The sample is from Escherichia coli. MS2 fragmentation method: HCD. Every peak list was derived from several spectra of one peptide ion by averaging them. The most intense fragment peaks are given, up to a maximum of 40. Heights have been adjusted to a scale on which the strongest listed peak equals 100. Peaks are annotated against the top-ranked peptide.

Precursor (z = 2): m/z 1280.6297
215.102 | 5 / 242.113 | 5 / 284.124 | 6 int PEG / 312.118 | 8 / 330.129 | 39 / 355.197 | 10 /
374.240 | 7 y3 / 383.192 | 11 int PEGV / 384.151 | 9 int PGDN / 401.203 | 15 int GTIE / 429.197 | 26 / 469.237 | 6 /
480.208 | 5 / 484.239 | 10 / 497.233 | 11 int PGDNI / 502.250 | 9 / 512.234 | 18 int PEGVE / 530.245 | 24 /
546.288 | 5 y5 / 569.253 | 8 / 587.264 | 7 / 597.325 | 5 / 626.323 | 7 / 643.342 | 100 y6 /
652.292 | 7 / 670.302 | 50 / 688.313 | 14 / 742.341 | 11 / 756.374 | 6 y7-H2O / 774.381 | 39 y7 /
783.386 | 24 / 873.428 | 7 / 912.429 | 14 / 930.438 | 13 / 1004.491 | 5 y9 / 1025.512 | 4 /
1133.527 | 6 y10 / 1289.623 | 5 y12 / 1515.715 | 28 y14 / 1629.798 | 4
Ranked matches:
  TTDVT[Methyl]GTIELPEGVEMVMPGDNIK, 0.90
Modified residues: methylation on T5; Calculated mass: 2559.2448 Da; Share of listed intensity explained: 46%; Residues the ladder does not order: T1-L10, P11-E12, G13-V14, M16-V17, G20-D21, N22-K24